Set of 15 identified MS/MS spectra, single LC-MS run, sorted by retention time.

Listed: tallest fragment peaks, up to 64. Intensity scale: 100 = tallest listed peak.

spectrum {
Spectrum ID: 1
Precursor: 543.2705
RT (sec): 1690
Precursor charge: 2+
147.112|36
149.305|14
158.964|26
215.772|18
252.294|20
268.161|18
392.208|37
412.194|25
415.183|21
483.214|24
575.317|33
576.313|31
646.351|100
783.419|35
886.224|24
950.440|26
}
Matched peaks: 147.11 -> y1; 575.32 -> y6; 646.35 -> y7; 783.42 -> y8; 392.21 -> y8++
Best candidate: GASSHAGNSAVK
Est. probability: 90%
Next best: n/a
Error: +0.3 ppm; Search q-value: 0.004; Protein match: Molybdopterin oxidoreductase (B9G79_10835, A0A1Z3N9A3); Protein positions: 338-349

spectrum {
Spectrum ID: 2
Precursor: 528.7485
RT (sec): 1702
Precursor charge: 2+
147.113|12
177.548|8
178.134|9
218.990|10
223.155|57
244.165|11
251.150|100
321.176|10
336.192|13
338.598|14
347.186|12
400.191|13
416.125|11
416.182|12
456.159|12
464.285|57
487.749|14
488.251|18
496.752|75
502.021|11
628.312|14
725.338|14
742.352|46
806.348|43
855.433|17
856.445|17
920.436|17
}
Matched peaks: 147.11 -> y1; 321.18 -> y3; 806.35 -> y7; 251.15 -> b2; 742.35 -> y7-CH4SO; 855.43 -> y8-CH4SO; 347.19 -> b3-H2O; 223.16 -> a2; 496.75 -> parent-CH4SO++
Best candidate: HLNSHM[+15.9949]SSK
Est. probability: 90%
Next best: n/a
Error: +0.6 ppm; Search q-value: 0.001; Protein match: Large ribosomal subunit protein bL35 (rpmI, Q6MMK4); Protein positions: 30-38

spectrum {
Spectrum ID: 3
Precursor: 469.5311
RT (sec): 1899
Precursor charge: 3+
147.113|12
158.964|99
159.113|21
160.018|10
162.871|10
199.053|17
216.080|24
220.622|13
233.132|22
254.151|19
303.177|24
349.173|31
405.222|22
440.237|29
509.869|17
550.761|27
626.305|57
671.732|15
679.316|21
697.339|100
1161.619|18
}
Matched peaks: 303.18 -> y3; 440.24 -> y4; 220.62 -> y4++; 626.31 -> y6; 697.34 -> y7; 349.17 -> y7++
Best candidate: C[+57.0215]M[+15.9949]SESVAGEHGAR
Est. probability: 90%
Next best: n/a
Error: +0.0 ppm; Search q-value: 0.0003; Protein match: ATP synthase gamma chain (atpG, Q6MGM6); Protein positions: 237-249

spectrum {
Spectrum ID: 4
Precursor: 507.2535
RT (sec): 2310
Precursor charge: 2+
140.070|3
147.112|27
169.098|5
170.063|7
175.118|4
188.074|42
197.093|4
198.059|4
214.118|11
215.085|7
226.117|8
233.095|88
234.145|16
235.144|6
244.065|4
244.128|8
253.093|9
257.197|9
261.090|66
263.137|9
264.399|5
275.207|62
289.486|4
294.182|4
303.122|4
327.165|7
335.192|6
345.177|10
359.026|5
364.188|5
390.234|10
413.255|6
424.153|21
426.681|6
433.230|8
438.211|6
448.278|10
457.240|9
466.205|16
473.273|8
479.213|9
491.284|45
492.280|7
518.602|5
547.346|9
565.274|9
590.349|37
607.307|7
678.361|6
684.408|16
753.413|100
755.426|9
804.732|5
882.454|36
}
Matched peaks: 147.11 -> y1; 275.21 -> y2; 390.23 -> y3; 491.28 -> y4; 590.35 -> y5; 753.41 -> y6; 882.45 -> y7; 261.09 -> b2; 424.15 -> b3; 257.20 -> y2-H2O; 473.27 -> y4-H2O; 233.10 -> a2; 235.14 -> int(YV-CO); 244.13 -> int(DK); 263.14 -> int(YV); 327.17 -> int(TDK-H2O); 345.18 -> int(TDK); 364.19 -> int(YVT); 479.21 -> int(YVTD)
Best candidate: MEYVTDKK
Est. probability: 99%
Next best: n/a
Error: +2.5 ppm; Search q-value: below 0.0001; Protein match: Elongation factor 4 (lepA, P60930); Protein positions: 434-441
Probably co-isolated: VNDHVLTSK, 2+, precursor 506.77. Ions: 214.12 -> b2; 234.15 -> y2; 335.19 -> y3; 448.28 -> y4; 466.21 -> b4; 547.35 -> y5; 565.27 -> b5

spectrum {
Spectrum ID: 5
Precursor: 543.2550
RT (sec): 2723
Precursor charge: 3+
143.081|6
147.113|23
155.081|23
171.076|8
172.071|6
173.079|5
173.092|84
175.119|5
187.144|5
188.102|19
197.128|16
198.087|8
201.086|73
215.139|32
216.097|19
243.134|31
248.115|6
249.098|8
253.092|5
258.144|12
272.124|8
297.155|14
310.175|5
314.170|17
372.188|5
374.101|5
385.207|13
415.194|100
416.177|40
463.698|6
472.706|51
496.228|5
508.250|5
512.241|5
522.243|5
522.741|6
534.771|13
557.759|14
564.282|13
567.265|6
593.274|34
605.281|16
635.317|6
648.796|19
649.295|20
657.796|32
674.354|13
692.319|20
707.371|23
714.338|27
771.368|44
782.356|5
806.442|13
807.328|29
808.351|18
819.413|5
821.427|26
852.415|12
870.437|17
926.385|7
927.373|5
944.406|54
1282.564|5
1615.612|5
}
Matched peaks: 147.11 -> y1; 605.28 -> y5; 692.32 -> y6; 944.41 -> y8; 472.71 -> y8++; 522.24 -> y9++; 557.76 -> y10++; 593.27 -> y11++; 657.80 -> y12++; 714.34 -> y13++; 201.09 -> b2; 314.17 -> b3; 512.24 -> b10++; 258.14 -> y2-NH3; 372.19 -> y3-NH3; 926.39 -> y8-H2O; 927.37 -> y8-NH3; 463.70 -> y8-H2O++; 648.80 -> y12-H2O++; 649.30 -> y12-NH3++; 173.09 -> a2; 143.08 -> int(AA); 215.14 -> int(EI-CO); 243.13 -> int(EI); 253.09 -> int(HD); 272.12 -> int(EAA); 385.21 -> int(IEAA); 522.74 -> y9++ M+1
Best candidate: AEIEAAVHDSSENQK
Est. probability: 99%
Next best: n/a
Error: -3.3 ppm; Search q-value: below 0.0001; Protein match: UDP-N-acetylglucosamine--N-acetylmuramyl-(pentapeptide) pyrophosphoryl-undecaprenol N-acetylglucosamine transferase (murG, Q6MIG1); Protein positions: 170-184

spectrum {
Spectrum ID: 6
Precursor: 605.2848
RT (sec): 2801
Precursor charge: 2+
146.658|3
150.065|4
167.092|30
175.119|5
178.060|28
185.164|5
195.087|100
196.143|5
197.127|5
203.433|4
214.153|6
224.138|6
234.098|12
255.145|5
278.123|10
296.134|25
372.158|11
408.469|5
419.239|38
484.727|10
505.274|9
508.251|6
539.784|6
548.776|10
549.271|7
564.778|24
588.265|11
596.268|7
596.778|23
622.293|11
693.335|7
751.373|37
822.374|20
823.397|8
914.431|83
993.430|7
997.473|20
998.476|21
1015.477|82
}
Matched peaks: 175.12 -> y1; 751.37 -> y7; 914.43 -> y8; 1015.48 -> y9; 508.25 -> y9++; 195.09 -> b2; 296.13 -> b3; 255.15 -> y2-NH3; 997.47 -> y9-H2O; 278.12 -> b3-H2O; 588.27 -> b5-H2O; 167.09 -> a2; 596.78 -> parent-NH3++; 998.48 -> y9-H2O M+1
Best candidate: GHTYFSSTGPR
Est. probability: 90%
Next best: n/a
Error: -2.0 ppm; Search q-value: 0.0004; Protein match: PtrB protein (ptrB, Q6MII2); Protein positions: 140-150

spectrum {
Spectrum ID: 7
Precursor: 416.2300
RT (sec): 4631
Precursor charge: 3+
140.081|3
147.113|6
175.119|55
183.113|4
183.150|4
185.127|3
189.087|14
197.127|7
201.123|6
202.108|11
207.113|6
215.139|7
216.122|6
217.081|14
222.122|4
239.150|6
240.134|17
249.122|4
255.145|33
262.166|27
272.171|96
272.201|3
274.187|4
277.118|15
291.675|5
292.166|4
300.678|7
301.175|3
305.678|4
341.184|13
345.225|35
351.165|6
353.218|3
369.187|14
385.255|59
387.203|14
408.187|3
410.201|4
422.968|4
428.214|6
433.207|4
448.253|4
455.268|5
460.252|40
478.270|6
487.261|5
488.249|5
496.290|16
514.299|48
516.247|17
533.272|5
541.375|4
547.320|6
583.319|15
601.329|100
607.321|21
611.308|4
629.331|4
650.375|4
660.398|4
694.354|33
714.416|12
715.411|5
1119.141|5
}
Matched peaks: 175.12 -> y1; 272.17 -> y2; 385.26 -> y3; 514.30 -> y4; 601.33 -> y5; 714.42 -> y6; 533.27 -> b4; 255.15 -> y2-NH3; 496.29 -> y4-H2O; 583.32 -> y5-H2O; 292.17 -> y5-H2O++; 239.15 -> b2-H2O; 240.13 -> b2-NH3; 387.20 -> b3-NH3; 516.25 -> b4-NH3; 629.33 -> b5-NH3; 183.11 -> int(LS-H2O); 189.09 -> int(SE-CO); 201.12 -> int(LS); 217.08 -> int(SE); 249.12 -> int(FE-CO); 277.12 -> int(FE)
Best candidate: QKFELSEIPR
Est. probability: 99%
Next best: n/a
Error: -2.9 ppm; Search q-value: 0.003; Protein match: Uncharacterized protein (B9G79_07050, A0A1Z3N7B5); Protein positions: 393-402

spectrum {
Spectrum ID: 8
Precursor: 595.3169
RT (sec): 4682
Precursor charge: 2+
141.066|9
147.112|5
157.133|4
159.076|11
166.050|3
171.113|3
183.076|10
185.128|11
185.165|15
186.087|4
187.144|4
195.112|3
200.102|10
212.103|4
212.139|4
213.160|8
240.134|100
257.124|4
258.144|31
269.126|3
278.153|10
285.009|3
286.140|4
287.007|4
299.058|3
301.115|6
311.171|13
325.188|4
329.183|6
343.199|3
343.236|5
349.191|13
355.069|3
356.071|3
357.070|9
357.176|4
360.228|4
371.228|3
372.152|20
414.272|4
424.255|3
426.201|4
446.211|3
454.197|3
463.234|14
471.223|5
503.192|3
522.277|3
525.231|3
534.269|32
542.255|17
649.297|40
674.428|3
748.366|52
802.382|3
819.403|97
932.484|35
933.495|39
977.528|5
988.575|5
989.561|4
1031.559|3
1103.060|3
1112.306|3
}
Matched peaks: 147.11 -> y1; 278.15 -> y2; 349.19 -> y3; 463.23 -> y4; 534.27 -> y5; 649.30 -> y6; 748.37 -> y7; 819.40 -> y8; 932.48 -> y9; 1031.56 -> y10; 159.08 -> b2; 258.14 -> b3; 371.23 -> b4; 446.21 -> y4-NH3; 802.38 -> y8-NH3; 141.07 -> b2-H2O; 240.13 -> b3-H2O; 424.26 -> b5-H2O; 343.24 -> a4; 157.13 -> int(IA-CO); 171.11 -> int(AV); 185.13 -> int(IA); 185.17 -> int(VI-CO); 186.09 -> int(AN); 213.16 -> int(VI); 257.12 -> int(ANA); 286.14 -> int(AVD); 301.12 -> int(DAN); 357.18 -> int(AVDA); 372.15 -> int(DANA); 933.50 -> y9 M+1
Best candidate: GTVIAVDANAMK
Est. probability: 99%
Next best: n/a
Error: +1.7 ppm; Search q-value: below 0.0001; Protein match: Large ribosomal subunit protein uL24 (rplX, Q6MPB7); Protein positions: 23-34

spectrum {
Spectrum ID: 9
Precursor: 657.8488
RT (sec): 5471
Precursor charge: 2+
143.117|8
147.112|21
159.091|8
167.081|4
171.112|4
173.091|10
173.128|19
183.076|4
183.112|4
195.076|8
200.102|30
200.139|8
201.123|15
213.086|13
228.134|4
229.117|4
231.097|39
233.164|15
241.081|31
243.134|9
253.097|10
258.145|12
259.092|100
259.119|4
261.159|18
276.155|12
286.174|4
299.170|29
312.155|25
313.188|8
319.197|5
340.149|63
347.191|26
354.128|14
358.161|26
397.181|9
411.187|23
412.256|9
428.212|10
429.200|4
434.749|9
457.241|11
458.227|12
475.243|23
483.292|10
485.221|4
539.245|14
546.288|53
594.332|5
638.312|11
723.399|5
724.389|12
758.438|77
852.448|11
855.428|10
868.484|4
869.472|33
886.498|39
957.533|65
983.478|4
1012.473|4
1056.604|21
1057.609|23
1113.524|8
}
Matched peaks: 147.11 -> y1; 276.16 -> y2; 347.19 -> y3; 546.29 -> y5; 758.44 -> y7; 886.50 -> y8; 957.53 -> y9; 1056.60 -> y10; 259.09 -> b2; 358.16 -> b3; 429.20 -> b4; 258.15 -> y2-H2O; 457.24 -> y4-H2O; 458.23 -> y4-NH3; 868.48 -> y8-H2O; 869.47 -> y8-NH3; 434.75 -> y8-H2O++; 241.08 -> b2-H2O; 340.15 -> b3-H2O; 411.19 -> b4-H2O; 539.25 -> b5-H2O; 638.31 -> b6-H2O; 231.10 -> a2; 143.12 -> int(VA-CO); 171.11 -> int(VA); 200.10 -> int(AQ); 200.14 -> int(QV-CO); 201.12 -> int(EV-CO); 228.13 -> int(QV); 229.12 -> int(EV); 299.17 -> int(VAQ); 313.19 -> int(LAQ); 412.26 -> int(AQVL); 428.21 -> int(EVAQ); 1057.61 -> y10 M+1
Best candidate: EEVAQVLAQAEK
Est. probability: 99%
Next best: n/a
Error: +0.3 ppm; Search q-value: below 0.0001; Protein match: VOC domain-containing protein (Bd3632, Q6MHB8); Protein positions: 89-100

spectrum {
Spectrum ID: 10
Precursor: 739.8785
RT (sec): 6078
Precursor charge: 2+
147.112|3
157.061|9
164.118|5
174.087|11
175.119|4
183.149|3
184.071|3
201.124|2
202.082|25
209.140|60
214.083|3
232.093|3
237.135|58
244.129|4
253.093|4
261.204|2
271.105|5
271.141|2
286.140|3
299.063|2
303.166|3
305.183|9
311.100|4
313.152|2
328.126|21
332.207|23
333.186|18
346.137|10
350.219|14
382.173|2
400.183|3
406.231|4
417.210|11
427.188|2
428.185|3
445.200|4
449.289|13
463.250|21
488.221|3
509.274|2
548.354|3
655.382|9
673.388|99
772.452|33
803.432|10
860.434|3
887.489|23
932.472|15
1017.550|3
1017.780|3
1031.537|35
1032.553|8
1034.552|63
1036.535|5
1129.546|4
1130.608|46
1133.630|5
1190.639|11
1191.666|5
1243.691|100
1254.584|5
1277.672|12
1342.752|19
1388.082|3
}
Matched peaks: 147.11 -> y1; 305.18 -> y3; 406.23 -> y4; 463.25 -> y5; 673.39 -> y7; 772.45 -> y8; 887.49 -> y9; 1034.55 -> y10; 1133.63 -> y11; 1190.64 -> y12; 1277.67 -> y13; 202.08 -> b2; 346.14 -> b4; 445.20 -> b5; 655.38 -> y7-H2O; 509.27 -> y10-NH3++; 184.07 -> b2-H2O; 271.11 -> b3-H2O; 328.13 -> b4-H2O; 427.19 -> b5-H2O; 428.19 -> b5-NH3; 174.09 -> a2; 417.21 -> a5; 214.08 -> int(SSG-H2O); 232.09 -> int(SSG); 244.13 -> int(SGV)
Best candidate: NSSGVFDVPIGTGTK
Est. probability: 99%
Next best: n/a
Error: +0.8 ppm; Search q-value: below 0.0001
Probably co-isolated: HVIVVEEIIDTGR, 2+, precursor 740.41. Ions: 175.12 -> y1; 237.14 -> b2; 333.19 -> y3; 350.22 -> b3; 449.29 -> b4; 548.35 -> b5; 932.47 -> y8; 1031.54 -> y9; 1130.61 -> y10; 1243.69 -> y11; 1342.75 -> y12

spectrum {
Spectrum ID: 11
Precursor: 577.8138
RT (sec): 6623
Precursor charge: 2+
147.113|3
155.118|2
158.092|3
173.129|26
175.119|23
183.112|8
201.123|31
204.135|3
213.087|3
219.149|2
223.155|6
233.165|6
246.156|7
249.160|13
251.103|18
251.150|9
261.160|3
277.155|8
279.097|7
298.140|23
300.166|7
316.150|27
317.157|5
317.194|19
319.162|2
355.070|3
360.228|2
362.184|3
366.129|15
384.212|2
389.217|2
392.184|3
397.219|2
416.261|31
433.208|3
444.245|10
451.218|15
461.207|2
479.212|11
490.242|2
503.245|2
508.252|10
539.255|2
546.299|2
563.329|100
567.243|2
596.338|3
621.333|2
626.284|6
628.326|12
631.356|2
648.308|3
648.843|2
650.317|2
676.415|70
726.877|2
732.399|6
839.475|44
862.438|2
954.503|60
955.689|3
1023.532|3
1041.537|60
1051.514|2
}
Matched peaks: 175.12 -> y1; 246.16 -> y2; 317.19 -> y3; 416.26 -> y4; 563.33 -> y5; 676.42 -> y6; 839.48 -> y7; 954.50 -> y8; 1041.54 -> y9; 201.12 -> b2; 316.15 -> b3; 479.21 -> b4; 158.09 -> y1-NH3; 300.17 -> y3-NH3; 546.30 -> y5-NH3; 1023.53 -> y9-H2O; 183.11 -> b2-H2O; 298.14 -> b3-H2O; 461.21 -> b4-H2O; 173.13 -> a2; 451.22 -> a4; 233.17 -> int(LF-CO); 249.16 -> int(YL-CO); 251.10 -> int(DY-CO); 261.16 -> int(LF); 277.16 -> int(YL); 279.10 -> int(DY); 360.23 -> int(LFV); 366.13 -> int(SDY); 389.22 -> int(FVAA); 392.18 -> int(DYL)
Best candidate: LSDYLFVAAR
Est. probability: 99%
Next best: n/a
Error: -0.1 ppm; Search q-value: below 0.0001

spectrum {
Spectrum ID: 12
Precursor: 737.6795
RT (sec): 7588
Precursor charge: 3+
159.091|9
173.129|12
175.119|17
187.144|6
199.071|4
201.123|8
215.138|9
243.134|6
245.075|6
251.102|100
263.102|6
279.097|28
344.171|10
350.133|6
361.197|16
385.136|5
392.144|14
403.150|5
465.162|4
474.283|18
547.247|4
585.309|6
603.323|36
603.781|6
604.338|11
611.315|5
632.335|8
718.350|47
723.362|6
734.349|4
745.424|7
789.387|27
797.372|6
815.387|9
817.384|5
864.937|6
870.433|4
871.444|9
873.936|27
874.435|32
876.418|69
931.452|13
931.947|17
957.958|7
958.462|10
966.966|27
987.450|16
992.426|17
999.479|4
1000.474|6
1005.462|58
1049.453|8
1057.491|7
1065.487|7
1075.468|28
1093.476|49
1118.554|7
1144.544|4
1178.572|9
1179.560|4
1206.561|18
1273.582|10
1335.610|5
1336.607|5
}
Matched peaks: 175.12 -> y1; 361.20 -> y2; 474.28 -> y3; 603.32 -> y4; 718.35 -> y5; 789.39 -> y6; 876.42 -> y7; 1005.46 -> y8; 1118.55 -> y9; 817.38 -> y13++; 873.94 -> y14++; 931.45 -> y15++; 966.97 -> y16++; 279.10 -> b2; 350.13 -> b3; 465.16 -> b4; 734.35 -> b6; 992.43 -> b8; 1093.48 -> b9; 547.25 -> b9++; 1206.56 -> b10; 603.78 -> b10++; 1335.61 -> b11; 344.17 -> y2-NH3; 585.31 -> y4-H2O; 987.45 -> y8-H2O; 864.94 -> y14-H2O++; 957.96 -> y16-H2O++; 958.46 -> y16-NH3++; 1075.47 -> b9-H2O; 251.10 -> a2; 1065.49 -> a9; 1178.57 -> a10; 187.14 -> int(TI-CO); 215.14 -> int(TI); 243.13 -> int(IE); 245.08 -> int(DE); 159.09 -> Imm-W; 874.44 -> y14++ M+1; 931.95 -> y15++ M+1; 1336.61 -> b11 M+1
Best candidate: DYADLREETIESADEIWR
Est. probability: 99%
Next best: n/a
Error: +1.8 ppm; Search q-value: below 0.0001; Protein match: Peptidase (B9G79_12430, A0A1Z3NA32); Protein positions: 198-215

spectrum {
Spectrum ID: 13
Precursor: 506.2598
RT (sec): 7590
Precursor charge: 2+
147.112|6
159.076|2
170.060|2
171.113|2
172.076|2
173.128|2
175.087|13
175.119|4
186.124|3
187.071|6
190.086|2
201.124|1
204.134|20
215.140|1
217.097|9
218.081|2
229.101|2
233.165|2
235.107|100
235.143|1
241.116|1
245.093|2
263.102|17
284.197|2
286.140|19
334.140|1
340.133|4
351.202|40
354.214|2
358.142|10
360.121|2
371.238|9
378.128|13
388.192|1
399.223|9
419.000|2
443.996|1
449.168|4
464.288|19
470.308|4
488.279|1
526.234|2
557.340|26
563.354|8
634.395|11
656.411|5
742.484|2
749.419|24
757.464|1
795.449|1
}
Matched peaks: 147.11 -> y1; 204.13 -> y2; 351.20 -> y3; 464.29 -> y4; 563.35 -> y5; 634.40 -> y6; 749.42 -> y7; 263.10 -> b2; 378.13 -> b3; 449.17 -> b4; 186.12 -> y2-H2O; 245.09 -> b2-H2O; 360.12 -> b3-H2O; 235.11 -> a2; 159.08 -> int(DA-CO); 171.11 -> int(AV); 187.07 -> int(DA); 284.20 -> int(AVI); 286.14 -> int(DAV); 334.14 -> int(FDA); 399.22 -> int(DAVI)
Best candidate: DFDAVIFGK
Est. probability: 99%
Next best: n/a
Error: -2.2 ppm; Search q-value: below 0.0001; Protein match: Uncharacterized protein (Bd3291, Q6MI78); Protein positions: 276-284

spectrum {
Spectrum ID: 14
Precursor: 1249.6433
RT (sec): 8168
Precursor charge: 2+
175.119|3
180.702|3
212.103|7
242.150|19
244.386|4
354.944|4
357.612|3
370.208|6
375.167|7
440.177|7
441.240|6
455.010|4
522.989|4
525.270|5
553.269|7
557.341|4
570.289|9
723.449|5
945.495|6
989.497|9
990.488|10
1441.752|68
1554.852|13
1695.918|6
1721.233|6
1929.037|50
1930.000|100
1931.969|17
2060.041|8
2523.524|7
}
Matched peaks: 989.50 -> y8; 1441.75 -> y12; 242.15 -> b3; 370.21 -> b4; 570.29 -> b6; 375.17 -> int(PNY)
Best candidate: AGLQAEPNYLPLLELRDQLESE
Est. probability: 90%
Next best: n/a
Error: +0.8 ppm; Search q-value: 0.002; Protein match: Uncharacterized protein (B9G79_03775, A0A1Z3N5J8); Protein positions: 569-590

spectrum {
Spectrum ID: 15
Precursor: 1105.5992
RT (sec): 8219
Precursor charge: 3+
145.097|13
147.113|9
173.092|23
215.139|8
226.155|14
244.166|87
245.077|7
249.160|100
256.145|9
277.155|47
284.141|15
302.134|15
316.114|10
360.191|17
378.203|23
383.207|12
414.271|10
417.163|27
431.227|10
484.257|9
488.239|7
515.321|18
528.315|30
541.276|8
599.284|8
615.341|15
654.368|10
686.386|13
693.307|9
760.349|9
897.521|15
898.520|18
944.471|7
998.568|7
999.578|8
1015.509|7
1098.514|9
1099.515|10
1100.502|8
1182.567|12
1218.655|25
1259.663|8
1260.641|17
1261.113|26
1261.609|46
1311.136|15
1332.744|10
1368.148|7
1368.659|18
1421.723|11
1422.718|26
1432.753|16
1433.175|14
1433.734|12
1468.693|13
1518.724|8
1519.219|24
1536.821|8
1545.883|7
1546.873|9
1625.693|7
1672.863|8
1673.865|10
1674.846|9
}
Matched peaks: 147.11 -> y1; 528.32 -> y5; 615.34 -> y6; 686.39 -> y7; 1218.66 -> y12; 1432.75 -> y14; 1545.88 -> y15; 760.35 -> b7; 944.47 -> b9; 1015.51 -> b10; 256.15 -> y5-NH3++; 484.26 -> b5-H2O
Best candidate: LPSFGEELAATKPDLTVITLGTNFLASPGNIK
Est. probability: 90%
Next best: n/a
Error: -1.6 ppm; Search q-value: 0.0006; Protein match: Cell morphology protein (Bd2392, Q6MKJ6); Protein positions: 96-127

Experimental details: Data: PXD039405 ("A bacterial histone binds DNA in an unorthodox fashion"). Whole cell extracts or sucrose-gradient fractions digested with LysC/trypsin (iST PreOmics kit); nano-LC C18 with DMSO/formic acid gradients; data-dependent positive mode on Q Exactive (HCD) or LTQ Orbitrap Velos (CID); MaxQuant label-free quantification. The sample: organism: Bdellovibrio bacteriovorus; material: cells; extract: whole cell extract; method: Q Exactive, HCD, 120 min gradient. Cleavage enzyme: trypsin. Fragmented by HCD.